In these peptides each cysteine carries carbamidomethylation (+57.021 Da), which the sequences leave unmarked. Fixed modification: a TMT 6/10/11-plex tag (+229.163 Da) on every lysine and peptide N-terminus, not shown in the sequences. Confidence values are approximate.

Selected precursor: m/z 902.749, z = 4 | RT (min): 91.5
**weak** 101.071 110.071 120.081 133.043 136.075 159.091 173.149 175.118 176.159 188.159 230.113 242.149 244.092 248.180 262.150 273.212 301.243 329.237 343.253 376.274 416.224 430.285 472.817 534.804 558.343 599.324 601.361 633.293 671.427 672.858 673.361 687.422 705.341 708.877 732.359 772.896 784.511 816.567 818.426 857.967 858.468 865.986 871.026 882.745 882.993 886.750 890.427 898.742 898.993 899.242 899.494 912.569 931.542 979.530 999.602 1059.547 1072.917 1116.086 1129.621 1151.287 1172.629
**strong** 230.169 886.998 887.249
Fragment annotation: 230.169 = tag ion; 329.237 = b1; 376.274 = y1; 301.243 = a1; 120.081 = immonium F; 558.343 = b3; 671.427 = b4; 858.468 = b13^2 M+1; 886.750 = parent-64^4; 430.285 = b2; 857.967 = b13^2; 784.511 = b5; 101.071 = immonium Q; 816.567 = y3-64; 912.569 = b6; 999.602 = b7; 133.043 = immonium C(cam)
Top candidate: VTQILQSPAFREDLECLIQEQM(ox)KK
Estimated probability: 90%
Molecular formula: C150[13C]12H270N37[15N]3O47S2
Calculated monoisotopic mass: 3606.9722 Da
Intensity explained: 30%
Backbone bonds with an ion: 9 of 23
Protein's organism: Mus musculus
Measured neutral mass: 3606.967 Da
Order taken from the database: P8-D13, L14-K23

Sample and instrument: The analysed material came from Mus musculus. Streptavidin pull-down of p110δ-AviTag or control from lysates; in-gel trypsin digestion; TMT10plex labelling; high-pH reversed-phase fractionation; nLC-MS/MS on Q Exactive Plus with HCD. Sample details: material: CD4+ T cell blasts; extract: streptavidin affinity purification; mixed: p110δ-AviTag vs control pull-down, unstimulated vs TCR-stimulated. Digestion enzyme: trypsin. Instrument used: Q Exactive Plus. Fragmentation used: HCD.